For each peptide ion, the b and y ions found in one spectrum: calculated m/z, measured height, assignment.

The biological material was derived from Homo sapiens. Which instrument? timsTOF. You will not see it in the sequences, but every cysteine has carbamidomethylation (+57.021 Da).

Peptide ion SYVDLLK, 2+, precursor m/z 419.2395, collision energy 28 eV
587.3763; 100 [y5]
488.3079; 25 [y4]
373.2809; 24 [y3]
750.4396; 21 [y6]
350.1711; 21 [b3]
465.1980; 20 [b4]
251.1026; 16 [b2]
260.1969; 14 [y2]
691.3661; 13 [b6]

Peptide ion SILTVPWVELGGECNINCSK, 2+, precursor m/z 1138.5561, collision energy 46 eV
234.1448; 100 [y2]
415.2551; 82 [b4]
508.2184; 70 [y4]
735.3454; 54 [y6]
514.3235; 53 [b5]
1251.5457; 52 [y11]
895.3760; 49 [y7]
1195.6721; 47 [b11]
1081.4401; 30 [y9]
621.3025; 30 [y5]
1138.4615; 26 [y10]
797.4556; 25 [b7]
314.2074; 23 [b3]
1138.6506; 22 [b10]
1380.5883; 19 [y12]
896.5240; 17 [b8]
1479.6566; 17 [y13]

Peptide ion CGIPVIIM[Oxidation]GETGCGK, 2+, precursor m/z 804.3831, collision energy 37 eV
640.3487; 100 [b6]
527.2646; 99 [b5]
218.0594; 79 [b2]
331.1435; 31 [b3]
1244.6013; 28 [b12]
1277.6228; 24 [y12]
1390.7069; 17 [y13]

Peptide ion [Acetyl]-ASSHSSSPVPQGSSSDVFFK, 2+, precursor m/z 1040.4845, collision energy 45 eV
540.3181; 100 [y4]
882.3952; 90 [b9]
599.2420; 85 [b6]
1198.5739; 72 [y11]
973.4625; 65 [y9]
1107.5065; 65 [b11]
512.2100; 45 [b5]
686.2740; 42 [b7]

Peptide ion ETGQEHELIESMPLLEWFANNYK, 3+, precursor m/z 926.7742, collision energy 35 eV
519.2485; 100 [b9^2+]
609.2991; 90 [y5]
1182.0725; 89 [y19^2+]
1085.5117; 79 [b18^2+]
697.8588; 78 [y11^2+]
854.4166; 75 [b15^2+]
927.9584; 74 [y15^2+]
1253.5645; 71 [b11]
797.8745; 64 [b14^2+]
1384.6050; 57 [b12]
627.2858; 56 [b11^2+]
538.2620; 51 [y4]
942.4468; 50 [y7]
1121.0303; 40 [b19^2+]
583.7698; 39 [b10^2+]
918.9379; 38 [b16^2+]
1071.4894; 34 [y8]
756.3675; 30 [y6]
1394.7103; 24 [y11]
692.8061; 20 [b12^2+]

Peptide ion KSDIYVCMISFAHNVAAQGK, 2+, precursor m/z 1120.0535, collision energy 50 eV
1197.5642; 100 [b10]
1129.5748; 73 [y11]
895.4744; 67 [y9]
403.2299; 65 [y4]
444.2453; 65 [b4]
474.2671; 62 [y5]
607.3086; 52 [b5]
706.3770; 46 [b6]
824.4373; 43 [y8]
332.1928; 37 [y3]
1110.5322; 34 [b9]

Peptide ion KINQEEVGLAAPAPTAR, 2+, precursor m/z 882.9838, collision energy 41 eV
444.2565; 100 [y4]
612.3464; 90 [y6]
898.4629; 77 [b8]
1023.5945; 72 [y11]
867.5047; 63 [y9]
841.4414; 59 [b7]
924.5261; 56 [y10]
1011.5469; 53 [b9]
683.3835; 52 [y7]
742.3730; 40 [b6]
356.2292; 37 [b3]
1152.6372; 34 [y12]
613.3304; 30 [b5]
1153.6212; 29 [b11]
1082.5841; 27 [b10]

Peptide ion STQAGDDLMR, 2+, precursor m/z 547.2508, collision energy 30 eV
706.3188; 100 [y6]
777.3560; 75 [y7]
306.1594; 50 [y2]
419.2435; 42 [y3]
649.2974; 40 [y5]
317.1456; 33 [b3]
445.2041; 31 [b5]
388.1827; 26 [b4]
905.4146; 21 [y8]
534.2704; 18 [y4]